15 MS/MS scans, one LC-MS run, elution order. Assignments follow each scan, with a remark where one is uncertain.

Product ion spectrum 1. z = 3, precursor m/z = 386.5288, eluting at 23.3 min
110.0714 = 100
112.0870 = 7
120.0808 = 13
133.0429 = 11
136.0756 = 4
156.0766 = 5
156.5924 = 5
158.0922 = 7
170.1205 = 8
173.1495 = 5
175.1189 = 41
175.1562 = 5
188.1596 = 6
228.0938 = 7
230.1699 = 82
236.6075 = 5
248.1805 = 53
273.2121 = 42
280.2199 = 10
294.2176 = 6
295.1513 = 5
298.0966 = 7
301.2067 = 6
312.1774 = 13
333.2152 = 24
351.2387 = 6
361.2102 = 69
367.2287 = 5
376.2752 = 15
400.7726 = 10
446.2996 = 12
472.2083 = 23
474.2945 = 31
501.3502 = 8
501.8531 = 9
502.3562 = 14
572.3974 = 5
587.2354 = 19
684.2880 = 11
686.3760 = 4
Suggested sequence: [+229.1629]-MIPDC[+57.0215]HR
P(correct): 0.99
Other candidates: nothing close
Precursor error: -3.3 ppm
Protein match: Tubulin-specific chaperone A (TBCA, I3KEB6)
Protein positions: 63-69
Termini: one end was not made by the enzyme
Residues whose order the peaks leave open: none
Fragment ions: 110.07 is imm(H); 112.09 is imm(R-NH3); 133.04 is imm(C(cam)); 156.59 is y2++; 158.09 is y1-NH3; 175.12 is y1; 228.09 is y3-NH3++; 230.17 is intact tag; 236.61 is y3++; 295.15 is y2-NH3; 298.10 is internal-C[+57.0215]H; 312.18 is y2; 333.22 is a1; 361.21 is b1; 446.30 is a2; 472.21 is y3; 474.29 is b2; 587.24 is y4; 684.29 is y5; 686.38 is b4

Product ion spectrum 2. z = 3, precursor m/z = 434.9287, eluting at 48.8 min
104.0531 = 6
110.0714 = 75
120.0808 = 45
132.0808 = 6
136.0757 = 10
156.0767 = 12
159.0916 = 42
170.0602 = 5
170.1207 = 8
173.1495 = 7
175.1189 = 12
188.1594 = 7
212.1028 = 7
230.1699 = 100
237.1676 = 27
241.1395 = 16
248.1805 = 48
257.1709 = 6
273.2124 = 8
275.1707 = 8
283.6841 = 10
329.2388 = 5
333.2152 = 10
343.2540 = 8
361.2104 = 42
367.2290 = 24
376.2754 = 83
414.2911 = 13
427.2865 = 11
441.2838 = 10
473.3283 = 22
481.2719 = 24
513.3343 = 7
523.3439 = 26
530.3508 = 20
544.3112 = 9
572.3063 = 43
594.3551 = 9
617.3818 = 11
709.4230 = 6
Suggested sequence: [+229.1629]-MPNLSGPK[+229.1629] as its M+1 isotope
P(correct): 0.50
Other candidates: [+229.1629]-MPNISGPK[+229.1629] as its M+1 isotope (0.50)
Fragment ions for the leading candidate: 104.05 is imm(M); 230.17 is intact tag; 237.17 is y2++; 333.22 is a1; 361.21 is b1; 376.28 is y1; 473.33 is y2; 530.35 is y3; 544.31 is a3; 572.31 is b3; 617.38 is y4

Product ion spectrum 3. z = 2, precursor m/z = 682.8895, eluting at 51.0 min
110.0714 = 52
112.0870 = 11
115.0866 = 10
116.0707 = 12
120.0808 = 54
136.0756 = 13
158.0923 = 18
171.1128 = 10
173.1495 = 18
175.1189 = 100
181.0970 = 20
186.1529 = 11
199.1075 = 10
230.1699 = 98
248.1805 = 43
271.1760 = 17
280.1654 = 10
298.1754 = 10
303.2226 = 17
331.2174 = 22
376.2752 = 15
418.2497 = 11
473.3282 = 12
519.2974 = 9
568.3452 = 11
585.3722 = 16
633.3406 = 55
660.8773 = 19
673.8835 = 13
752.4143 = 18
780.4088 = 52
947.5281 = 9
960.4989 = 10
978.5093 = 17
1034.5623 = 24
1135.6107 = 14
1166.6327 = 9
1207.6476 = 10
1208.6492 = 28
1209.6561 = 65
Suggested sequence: [+229.1629]-TSTNFPTVLR
P(correct): 0.99
Other candidates: nothing close
Precursor error: -1.3 ppm
Protein match: Fibrinogen gamma chain (FGG, I3JVB3)
Protein positions: 258-267
Termini: one end was not made by the enzyme
Residues whose order the peaks leave open: P6-T7, V8-L9
Fragment ions: 112.09 is imm(R-NH3); 120.08 is imm(F); 158.09 is y1-NH3; 171.11 is internal-PT-CO; 175.12 is y1; 181.10 is internal-PT-H2O; 199.11 is internal-PT; 230.17 is intact tag; 271.18 is y2-NH3; 280.17 is internal-PTV-H2O; 298.18 is internal-PTV; 303.22 is a1; 331.22 is b1; 418.25 is b2; 519.30 is b3; 568.35 is y5-NH3; 585.37 is y5; 633.34 is b4; 673.88 is prec-H2O++; 752.41 is a5; 780.41 is b5; 947.53 is y8; 960.50 is b7-H2O; 978.51 is b7; 1034.56 is y9

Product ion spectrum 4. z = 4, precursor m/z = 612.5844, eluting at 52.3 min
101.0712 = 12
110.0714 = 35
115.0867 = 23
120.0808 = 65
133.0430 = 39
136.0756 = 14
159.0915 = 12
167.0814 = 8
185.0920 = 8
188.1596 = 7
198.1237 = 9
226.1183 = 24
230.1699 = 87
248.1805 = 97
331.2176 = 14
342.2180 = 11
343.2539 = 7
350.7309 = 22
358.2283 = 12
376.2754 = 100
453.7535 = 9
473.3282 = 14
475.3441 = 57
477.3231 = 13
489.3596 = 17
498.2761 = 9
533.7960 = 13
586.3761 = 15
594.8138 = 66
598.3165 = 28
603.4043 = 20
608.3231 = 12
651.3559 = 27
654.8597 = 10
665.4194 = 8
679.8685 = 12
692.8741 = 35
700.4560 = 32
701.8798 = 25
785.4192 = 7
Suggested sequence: [+229.1629]-VATHANTAAELAAFQN[+0.9840]ETK[+229.1629] as its M+1 isotope
P(correct): 0.35
Other candidates: [+229.1629]-VATHANTAAELAAFQNETK[+229.1629] as its M+2 isotope (0.25); [+229.1629]-VATHANTAAELAAFQ[+0.9840]NETK[+229.1629] as its M+1 isotope (0.10); anything else (0.30)
Fragment ions for the leading candidate: 101.07 is imm(Q); 110.07 is imm(H); 120.08 is imm(F); 230.17 is intact tag; 376.28 is y1; 453.75 is b7-H2O++; 473.33 is a3; 477.32 is y2; 498.28 is b8++; 533.80 is b9++; 598.32 is b10++; 654.86 is b11++

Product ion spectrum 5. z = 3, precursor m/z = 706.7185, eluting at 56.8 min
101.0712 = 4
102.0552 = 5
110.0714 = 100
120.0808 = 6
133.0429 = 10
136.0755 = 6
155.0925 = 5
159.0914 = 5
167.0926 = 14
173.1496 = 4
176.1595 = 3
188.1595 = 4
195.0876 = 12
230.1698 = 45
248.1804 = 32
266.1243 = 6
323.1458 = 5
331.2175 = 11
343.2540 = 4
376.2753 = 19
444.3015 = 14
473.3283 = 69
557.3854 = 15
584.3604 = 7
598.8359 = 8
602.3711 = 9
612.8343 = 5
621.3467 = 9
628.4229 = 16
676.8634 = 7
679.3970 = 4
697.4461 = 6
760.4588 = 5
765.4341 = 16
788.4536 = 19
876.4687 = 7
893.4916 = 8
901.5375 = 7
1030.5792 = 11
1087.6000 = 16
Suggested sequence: [+229.1629]-TIIAC[+57.0215]IEGHQYEPK[+229.1629] as its M+1 isotope
P(correct): 0.99
Other candidates: nothing close
Protein match: F-actin-capping protein subunit alpha (capza1a, A0A669BUY7)
Protein positions: 152-165
Residues whose order the peaks leave open: none
Fragment ions: 101.07 is imm(Q); 102.06 is imm(E); 110.07 is imm(H); 133.04 is imm(C(cam)); 136.08 is imm(Y); 167.09 is internal-GH-CO; 195.09 is internal-GH; 230.17 is intact tag; 266.12 is internal-HQ; 323.15 is internal-GHQ; 331.22 is b1; 376.28 is y1; 444.30 is b2; 473.33 is y2; 557.39 is b3; 584.36 is y3-H2O; 602.37 is y3; 612.83 is b9++; 628.42 is b4; 676.86 is b10++; 760.46 is a5; 765.43 is y4; 788.45 is b5; 876.47 is y5-NH3; 893.49 is y5; 901.54 is b6; 1030.58 is b7; 1087.60 is b8

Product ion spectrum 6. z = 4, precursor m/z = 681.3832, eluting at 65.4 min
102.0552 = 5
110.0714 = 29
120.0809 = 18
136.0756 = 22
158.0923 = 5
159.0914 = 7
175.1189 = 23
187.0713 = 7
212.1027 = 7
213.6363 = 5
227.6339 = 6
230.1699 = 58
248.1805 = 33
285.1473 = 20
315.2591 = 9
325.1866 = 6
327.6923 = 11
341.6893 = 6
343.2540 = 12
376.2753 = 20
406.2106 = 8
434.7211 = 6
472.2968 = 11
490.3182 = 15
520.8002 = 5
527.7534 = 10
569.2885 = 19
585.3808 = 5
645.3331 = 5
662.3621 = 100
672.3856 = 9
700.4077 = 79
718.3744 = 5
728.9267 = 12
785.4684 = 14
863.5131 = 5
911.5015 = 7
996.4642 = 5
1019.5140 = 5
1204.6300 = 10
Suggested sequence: [+229.1629]-SHDIEGEGVILFRPPQLN[+0.9840]NK[+229.1629]
P(correct): 0.75
Other candidates: [+229.1629]-SHDIEGEGVILFRPPQ[+0.9840]LNNK[+229.1629] (0.10); anything else (0.15)
Protein match: Protein disulfide-isomerase (PDIA3, A0A669EG24)
Protein positions: 194-213
Fragment ions for the leading candidate: 102.06 is imm(E); 110.07 is imm(H); 120.08 is imm(F); 227.63 is b2++; 230.17 is intact tag; 285.15 is b3++; 341.69 is b4++; 376.28 is y1; 406.21 is b5++; 434.72 is b6++; 490.32 is y2; 520.80 is y7++; 527.75 is b8++; 569.29 is b3; 672.39 is y9++; 728.93 is y10++; 785.47 is y11++; 863.51 is y13++

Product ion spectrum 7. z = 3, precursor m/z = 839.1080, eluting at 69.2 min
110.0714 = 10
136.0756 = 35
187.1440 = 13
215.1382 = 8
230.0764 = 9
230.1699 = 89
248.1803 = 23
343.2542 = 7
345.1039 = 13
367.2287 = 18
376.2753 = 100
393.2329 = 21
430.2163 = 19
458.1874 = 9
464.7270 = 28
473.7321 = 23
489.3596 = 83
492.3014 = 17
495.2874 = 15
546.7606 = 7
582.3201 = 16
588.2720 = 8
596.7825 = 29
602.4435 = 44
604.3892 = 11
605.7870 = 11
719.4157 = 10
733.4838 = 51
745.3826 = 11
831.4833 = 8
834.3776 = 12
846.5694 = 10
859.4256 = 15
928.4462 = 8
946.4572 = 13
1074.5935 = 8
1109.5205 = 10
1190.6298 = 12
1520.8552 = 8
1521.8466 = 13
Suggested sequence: [+229.1629]-HQSYNSYTLDNDIMLIK[+229.1629] as its M+2 isotope
P(correct): 0.99
Other candidates: nothing close
Residues whose order the peaks leave open: L9-D12
Fragment ions: 110.07 is imm(H); 136.08 is imm(Y); 187.14 is internal-TL-CO; 215.14 is internal-TL; 230.08 is internal-DN; 230.17 is intact tag; 345.10 is internal-DND; 367.23 is b1; 376.28 is y1; 430.22 is b5++; 458.19 is internal-LDND; 464.73 is b6-H2O++; 473.73 is b6++; 489.36 is y2; 495.29 is b2; 582.32 is b3; 596.78 is b8-H2O++; 602.44 is y3; 605.79 is b8++; 733.48 is y4; 745.38 is b4; 834.38 is b12++; 846.57 is y5; 859.43 is b5; 928.45 is b6-H2O; 946.46 is b6; 1109.52 is b7

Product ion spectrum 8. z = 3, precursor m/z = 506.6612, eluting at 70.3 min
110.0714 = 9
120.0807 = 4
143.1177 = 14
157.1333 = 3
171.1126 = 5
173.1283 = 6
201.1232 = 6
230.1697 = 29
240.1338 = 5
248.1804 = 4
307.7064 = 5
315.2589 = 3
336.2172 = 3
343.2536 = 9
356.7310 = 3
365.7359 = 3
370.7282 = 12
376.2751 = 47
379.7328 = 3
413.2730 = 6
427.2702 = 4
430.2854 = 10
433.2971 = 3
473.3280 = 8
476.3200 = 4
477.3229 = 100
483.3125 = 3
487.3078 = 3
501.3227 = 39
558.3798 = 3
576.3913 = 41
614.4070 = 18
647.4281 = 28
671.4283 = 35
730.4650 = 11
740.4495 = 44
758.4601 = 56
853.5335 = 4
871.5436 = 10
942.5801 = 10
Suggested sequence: [+229.1629]-LSALGSLAVTK[+229.1629]
P(correct): 0.99
Other candidates: nothing close
Precursor error: +1.5 ppm
Protein match: Transgelin (TAGLN, I3KIQ6)
Protein positions: 135-145
Termini: one end was not made by the enzyme
Residues whose order the peaks leave open: none
Fragment ions: 143.12 is internal-LG-CO; 171.11 is internal-LG; 173.13 is internal-SL-CO; 201.12 is internal-SL; 230.17 is intact tag; 315.26 is a1; 343.25 is b1; 376.28 is y1; 430.29 is b2; 473.33 is a3; 477.32 is y2; 483.31 is b3-H2O; 501.32 is b3; 558.38 is y3-H2O; 576.39 is y3; 614.41 is b4; 647.43 is y4; 671.43 is b5; 730.47 is a6; 740.45 is b6-H2O; 758.46 is b6; 853.53 is b7-H2O; 871.54 is b7; 942.58 is b8

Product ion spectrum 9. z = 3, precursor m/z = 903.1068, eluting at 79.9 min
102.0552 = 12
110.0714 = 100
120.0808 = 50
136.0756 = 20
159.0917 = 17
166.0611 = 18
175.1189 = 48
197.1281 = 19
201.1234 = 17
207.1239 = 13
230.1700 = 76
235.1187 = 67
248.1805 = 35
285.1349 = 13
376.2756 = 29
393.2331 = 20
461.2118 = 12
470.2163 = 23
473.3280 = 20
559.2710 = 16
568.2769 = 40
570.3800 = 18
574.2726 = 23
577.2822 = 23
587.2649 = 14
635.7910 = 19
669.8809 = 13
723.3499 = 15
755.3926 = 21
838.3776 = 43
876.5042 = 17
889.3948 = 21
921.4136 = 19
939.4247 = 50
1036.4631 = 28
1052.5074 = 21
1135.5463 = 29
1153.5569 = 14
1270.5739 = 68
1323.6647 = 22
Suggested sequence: [+229.1629]-YSNEDTLTVAIPHFWEHFDR as its M+1 isotope
P(correct): 0.99
Other candidates: nothing close
Protein match: Eukaryotic translation elongation factor 1 gamma (EEF1G, A0A669B9X7)
Protein positions: 310-329
Residues whose order the peaks leave open: S2-E4, V9-A10, W15-E16, H17-D19
Fragment ions: 102.06 is imm(E); 110.07 is imm(H); 120.08 is imm(F); 136.08 is imm(Y); 159.09 is imm(W); 175.12 is y1; 201.12 is internal-TV; 207.12 is internal-PH-CO; 230.17 is intact tag; 235.12 is internal-PH; 285.13 is internal-HF; 393.23 is b1; 574.27 is y4; 577.28 is b3-NH3; 587.26 is y8++; 635.79 is y9++; 723.35 is b4; 838.38 is b5; 889.39 is y6; 921.41 is b6-H2O; 939.42 is b6; 1036.46 is y7; 1052.51 is b7; 1153.56 is b8; 1270.57 is y9; 1323.66 is b10

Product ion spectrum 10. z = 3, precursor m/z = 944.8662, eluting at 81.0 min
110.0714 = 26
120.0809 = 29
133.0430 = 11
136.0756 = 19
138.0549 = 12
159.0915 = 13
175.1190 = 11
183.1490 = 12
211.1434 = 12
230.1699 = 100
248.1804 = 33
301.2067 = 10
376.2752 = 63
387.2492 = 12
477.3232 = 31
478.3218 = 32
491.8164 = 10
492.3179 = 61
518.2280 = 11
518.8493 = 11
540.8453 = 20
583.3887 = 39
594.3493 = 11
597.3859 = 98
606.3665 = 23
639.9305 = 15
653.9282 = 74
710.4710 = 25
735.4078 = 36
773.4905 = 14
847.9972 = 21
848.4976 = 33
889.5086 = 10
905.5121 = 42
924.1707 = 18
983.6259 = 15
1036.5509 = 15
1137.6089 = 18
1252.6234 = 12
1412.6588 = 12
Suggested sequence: [+229.1629]-EGK[+229.1629]PLPIILC[+57.0215]DTMGLEETK[+229.1629] as its M+1 isotope
P(correct): 0.99
Other candidates: nothing close
Residues whose order the peaks leave open: E1-K3, P4-L5
Fragment ions: 133.04 is imm(C(cam)); 183.15 is internal-PL-CO; 211.14 is internal-PL; 230.17 is intact tag; 376.28 is y1; 387.25 is b3++; 477.32 is y2; 492.32 is b5++; 540.85 is b6++; 597.39 is b7++; 606.37 is y3; 653.93 is b8++; 710.47 is b9++; 735.41 is y4; 773.49 is b3; 848.00 is b11++; 848.50 is y5; 889.51 is b12-H2O++; 905.51 is y6; 983.63 is b5; 1036.55 is y7; 1137.61 is y8; 1252.62 is y9; 1412.66 is y10

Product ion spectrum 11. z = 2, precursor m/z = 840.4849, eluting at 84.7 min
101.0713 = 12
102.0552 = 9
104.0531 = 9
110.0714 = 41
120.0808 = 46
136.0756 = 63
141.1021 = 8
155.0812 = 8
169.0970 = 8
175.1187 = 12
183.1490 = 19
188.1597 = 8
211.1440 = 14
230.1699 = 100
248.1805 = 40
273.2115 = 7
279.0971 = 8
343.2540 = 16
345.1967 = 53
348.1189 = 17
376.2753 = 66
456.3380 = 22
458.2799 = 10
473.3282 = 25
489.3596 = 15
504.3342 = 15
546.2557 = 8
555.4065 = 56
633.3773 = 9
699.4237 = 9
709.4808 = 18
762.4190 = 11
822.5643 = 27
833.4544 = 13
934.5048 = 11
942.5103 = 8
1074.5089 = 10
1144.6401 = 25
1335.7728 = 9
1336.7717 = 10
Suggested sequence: [+229.1629]-N[+0.9840]LEEFQSILK[+229.1629]
P(correct): 0.45
Other candidates: anything else (0.55)
Fragment ions: 101.07 is imm(Q); 102.06 is imm(E); 120.08 is imm(F); 230.17 is intact tag; 345.20 is b1; 376.28 is y1; 458.28 is b2; 489.36 is y2; 1335.77 is y9; 1336.77 is y9 isotope

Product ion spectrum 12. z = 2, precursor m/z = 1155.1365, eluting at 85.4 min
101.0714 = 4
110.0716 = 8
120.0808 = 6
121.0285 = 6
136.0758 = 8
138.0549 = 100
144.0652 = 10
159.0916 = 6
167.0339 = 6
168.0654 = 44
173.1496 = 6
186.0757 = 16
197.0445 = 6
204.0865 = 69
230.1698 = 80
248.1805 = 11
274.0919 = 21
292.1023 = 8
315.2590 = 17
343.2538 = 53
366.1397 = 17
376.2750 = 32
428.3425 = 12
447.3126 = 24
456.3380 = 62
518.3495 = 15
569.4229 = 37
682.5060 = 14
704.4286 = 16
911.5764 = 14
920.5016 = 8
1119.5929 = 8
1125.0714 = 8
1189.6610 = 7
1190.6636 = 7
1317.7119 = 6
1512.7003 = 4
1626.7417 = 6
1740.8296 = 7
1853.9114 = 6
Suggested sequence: [+229.1629]-LIILNDYDQASEWAAK[+229.1629] as its M+1 isotope
P(correct): 0.99
Other candidates: nothing close
Protein match: Glucosamine-6-phosphate isomerase (GNPDA1, A0A669DNE6)
Protein positions: 3-18
Residues whose order the peaks leave open: N5-D6, Y7-D8, S11-E12
Fragment ions: 101.07 is imm(Q); 136.08 is imm(Y); 159.09 is imm(W); 230.17 is intact tag; 315.26 is a1; 343.25 is b1; 376.28 is y1; 428.34 is a2; 447.31 is y2; 456.34 is b2; 518.35 is y3; 569.42 is b3; 682.51 is b4; 704.43 is y4; 911.58 is b6; 920.50 is y6; 1119.59 is y8; 1189.66 is b8; 1190.66 is b8 isotope; 1317.71 is b9

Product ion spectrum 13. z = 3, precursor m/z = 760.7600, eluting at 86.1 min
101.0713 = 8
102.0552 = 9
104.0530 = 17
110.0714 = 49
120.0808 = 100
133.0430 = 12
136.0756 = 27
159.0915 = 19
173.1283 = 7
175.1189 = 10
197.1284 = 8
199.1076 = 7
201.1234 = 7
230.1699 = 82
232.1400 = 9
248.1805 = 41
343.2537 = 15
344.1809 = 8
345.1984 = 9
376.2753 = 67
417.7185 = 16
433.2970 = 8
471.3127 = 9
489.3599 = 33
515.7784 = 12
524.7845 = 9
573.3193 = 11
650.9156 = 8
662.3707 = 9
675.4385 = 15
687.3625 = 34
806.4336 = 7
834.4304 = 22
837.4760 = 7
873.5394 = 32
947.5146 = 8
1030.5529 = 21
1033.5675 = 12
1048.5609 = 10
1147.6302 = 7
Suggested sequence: [+229.1629]-NTQNFLTVVC[+57.0215]PTWLK[+229.1629] as its M+1 isotope
P(correct): 0.99
Other candidates: nothing close
Residues whose order the peaks leave open: N1-Q3, P11-T12
Fragment ions: 101.07 is imm(Q); 120.08 is imm(F); 133.04 is imm(C(cam)); 159.09 is imm(W); 173.13 is internal-TV-CO; 199.11 is internal-PT; 201.12 is internal-TV; 230.17 is intact tag; 376.28 is y1; 489.36 is y2; 573.32 is b3; 675.44 is y3; 687.36 is b4; 806.43 is a5; 834.43 is b5; 873.54 is y5; 947.51 is b6; 1030.55 is b7-H2O; 1033.57 is y6; 1048.56 is b7; 1147.63 is b8

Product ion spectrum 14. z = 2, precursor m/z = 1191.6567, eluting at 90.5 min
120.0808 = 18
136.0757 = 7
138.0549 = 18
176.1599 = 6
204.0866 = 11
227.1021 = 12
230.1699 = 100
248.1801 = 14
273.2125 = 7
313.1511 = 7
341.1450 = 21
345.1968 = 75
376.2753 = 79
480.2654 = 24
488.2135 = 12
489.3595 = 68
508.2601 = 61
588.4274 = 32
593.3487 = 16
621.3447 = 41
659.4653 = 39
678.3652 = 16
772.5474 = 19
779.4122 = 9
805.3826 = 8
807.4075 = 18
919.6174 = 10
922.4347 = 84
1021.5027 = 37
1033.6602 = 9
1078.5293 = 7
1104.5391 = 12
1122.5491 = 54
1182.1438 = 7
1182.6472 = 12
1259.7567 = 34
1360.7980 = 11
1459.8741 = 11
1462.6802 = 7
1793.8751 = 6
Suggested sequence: [+229.1629]-DYIGEDVTPENFLAVLK[+229.1629] as its M+1 isotope
P(correct): 0.99
Other candidates: nothing close
Protein match: Legumain (LGMN, I3KU82)
Protein positions: 104-120
Residues whose order the peaks leave open: P9-E10
Fragment ions: 120.08 is imm(F); 136.08 is imm(Y); 227.10 is internal-PE; 230.17 is intact tag; 341.15 is internal-PEN; 345.20 is b1; 376.28 is y1; 480.27 is a2; 488.21 is internal-PENF; 489.36 is y2; 508.26 is b2; 588.43 is y3; 593.35 is a3; 621.34 is b3; 659.47 is y4; 678.37 is b4; 772.55 is y5; 779.41 is a5; 807.41 is b5; 919.62 is y6; 922.43 is b6; 1021.50 is b7; 1033.66 is y7; 1104.54 is b8-H2O; 1122.55 is b8; 1182.14 is prec-H2O++; 1182.65 is prec-NH3++; 1259.76 is y9; 1360.80 is y10; 1459.87 is y11; 1462.68 is b11; 1793.88 is b14

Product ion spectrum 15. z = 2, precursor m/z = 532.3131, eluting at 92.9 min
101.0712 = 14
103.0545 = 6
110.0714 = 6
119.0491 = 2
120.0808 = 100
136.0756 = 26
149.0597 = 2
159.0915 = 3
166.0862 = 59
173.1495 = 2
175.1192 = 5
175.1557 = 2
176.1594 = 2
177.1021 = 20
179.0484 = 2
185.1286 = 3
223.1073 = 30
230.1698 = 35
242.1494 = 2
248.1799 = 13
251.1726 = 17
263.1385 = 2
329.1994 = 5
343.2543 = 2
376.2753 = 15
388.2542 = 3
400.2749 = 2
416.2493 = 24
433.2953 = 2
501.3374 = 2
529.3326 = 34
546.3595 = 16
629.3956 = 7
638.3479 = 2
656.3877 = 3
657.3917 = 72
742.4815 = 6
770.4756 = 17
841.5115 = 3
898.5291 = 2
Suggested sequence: [+229.1629]-WLQIAGF
P(correct): 0.99
Other candidates: nothing close
Precursor error: +4.8 ppm
Protein match: Translocator protein (tspo, A0A669FBI7)
Protein positions: 2-8
Termini: one end was not made by the enzyme
Residues whose order the peaks leave open: none
Fragment ions: 101.07 is imm(Q); 120.08 is imm(F); 159.09 is imm(W); 166.09 is y1; 185.13 is internal-IA; 223.11 is y2; 230.17 is intact tag; 242.15 is internal-LQ; 388.25 is a1; 416.25 is b1; 501.34 is a2; 529.33 is b2; 629.40 is a3; 657.39 is b3; 742.48 is a4; 770.48 is b4; 841.51 is b5; 898.53 is b6

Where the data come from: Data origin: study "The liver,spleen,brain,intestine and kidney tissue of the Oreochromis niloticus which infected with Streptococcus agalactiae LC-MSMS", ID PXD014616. The sample was taken from Oreochromis niloticus niloticus. Sample details: fraction: 10. Cleaved with trypsin. Spectra were recorded on Q Exactive using HCD fragmentation.